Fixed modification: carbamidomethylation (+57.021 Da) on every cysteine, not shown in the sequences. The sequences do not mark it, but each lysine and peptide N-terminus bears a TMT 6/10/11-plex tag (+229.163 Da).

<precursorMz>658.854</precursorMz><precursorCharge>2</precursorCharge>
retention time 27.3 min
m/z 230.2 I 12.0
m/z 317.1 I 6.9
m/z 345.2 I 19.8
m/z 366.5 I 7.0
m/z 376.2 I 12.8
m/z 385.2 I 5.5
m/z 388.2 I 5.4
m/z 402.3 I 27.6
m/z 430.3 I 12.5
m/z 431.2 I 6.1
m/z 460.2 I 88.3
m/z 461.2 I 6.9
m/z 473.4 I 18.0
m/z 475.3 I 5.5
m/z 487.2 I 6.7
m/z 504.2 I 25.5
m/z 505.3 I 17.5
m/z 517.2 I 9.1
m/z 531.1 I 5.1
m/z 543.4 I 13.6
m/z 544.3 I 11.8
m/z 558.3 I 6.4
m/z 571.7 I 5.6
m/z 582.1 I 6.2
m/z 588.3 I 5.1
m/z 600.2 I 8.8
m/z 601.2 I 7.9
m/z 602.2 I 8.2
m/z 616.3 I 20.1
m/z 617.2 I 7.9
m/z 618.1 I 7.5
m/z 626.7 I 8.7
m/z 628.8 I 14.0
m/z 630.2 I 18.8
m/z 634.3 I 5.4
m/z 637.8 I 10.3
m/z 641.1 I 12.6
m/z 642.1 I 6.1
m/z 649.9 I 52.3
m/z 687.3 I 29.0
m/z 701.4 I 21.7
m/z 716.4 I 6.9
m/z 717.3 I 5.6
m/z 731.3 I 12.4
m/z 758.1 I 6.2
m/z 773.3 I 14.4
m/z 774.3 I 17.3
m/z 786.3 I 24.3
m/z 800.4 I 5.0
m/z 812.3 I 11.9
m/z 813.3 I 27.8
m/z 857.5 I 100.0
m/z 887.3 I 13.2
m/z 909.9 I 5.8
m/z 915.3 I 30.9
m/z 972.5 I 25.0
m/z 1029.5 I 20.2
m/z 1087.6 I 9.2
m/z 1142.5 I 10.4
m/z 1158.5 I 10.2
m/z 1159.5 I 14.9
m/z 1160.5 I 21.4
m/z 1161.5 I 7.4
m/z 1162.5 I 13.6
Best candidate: DDGLGVENLR [confident]
Molecular formula: C52[13C]4H94N15[15N]O20 | Monoisotopic mass: 1315.6935 Da | Explained intensity: 49% | Bonds covered: 7 of 9 | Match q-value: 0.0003 | Protein match: Acetyl-CoA carboxylase 2 (ACACB, O00763) | Position in protein: 1900-1909 | Stretches of unproven order: L4-V6
Identified fragments: 402.3 -> y3 | 531.1 -> y4 | 800.4 -> y7 | 857.5 -> y8 | 972.5 -> y9 | 345.2 -> b1 | 460.2 -> b2 | 517.2 -> b3 | 786.3 -> b6 | 915.3 -> b7 | 1029.5 -> b8 | 1142.5 -> b9 | 385.2 -> y3-NH3 | 317.1 -> a1 | 602.2 -> a4 | 630.2 -> b4 or y5 | 687.3 -> y6 or b5 | 649.9 -> precursor-H2O++ | 461.2 -> b2 isotope

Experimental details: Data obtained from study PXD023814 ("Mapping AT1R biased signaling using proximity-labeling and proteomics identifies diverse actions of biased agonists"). Source species: Homo sapiens. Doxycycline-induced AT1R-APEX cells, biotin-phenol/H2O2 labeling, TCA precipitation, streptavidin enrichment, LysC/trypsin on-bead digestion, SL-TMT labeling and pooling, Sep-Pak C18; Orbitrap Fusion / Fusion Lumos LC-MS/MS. Experimental condition: material: cells (streptavidin-enriched proximity-labeled proteins); genotype: doxycycline-inducible AT1R-APEX overexpression; extract: biotin-streptavidin enrichment; method: TMT multiplexed labeling, Orbitrap. The protease used was trypsin. Fragmentation was done with CID. MS2 resolution: low (0.5 m/z tolerance).